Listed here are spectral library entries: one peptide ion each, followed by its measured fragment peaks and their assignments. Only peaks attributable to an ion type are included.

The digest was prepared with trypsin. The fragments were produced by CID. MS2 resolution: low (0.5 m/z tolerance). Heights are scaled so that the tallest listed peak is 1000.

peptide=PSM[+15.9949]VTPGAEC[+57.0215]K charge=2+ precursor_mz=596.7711
m/z 307.06: 93 "y_2"
m/z 331.95: 147 "b_3"
m/z 430.96: 230 "b_4"
m/z 436.01: 97 "y_3"
m/z 513.97: 214 "b_5-H2O"
m/z 532.07: 262 "b_5"
m/z 564.03: 110 "y_5"
m/z 587.48: 479 "parent-H2O++"
m/z 661.04: 1000 "y_6"
m/z 662.03: 503 "y_6 isotope"
m/z 757.26: 79 "b_8"
m/z 762.11: 552 "y_7"
m/z 763.20: 172 "y_7 isotope"
m/z 861.10: 367 "y_8"
m/z 862.01: 132 "y_8 isotope"
m/z 886.16: 123 "b_9"
m/z 1008.17: 151 "y_9"
m/z 1095.36: 67 "y_10"
P(correct): 0.99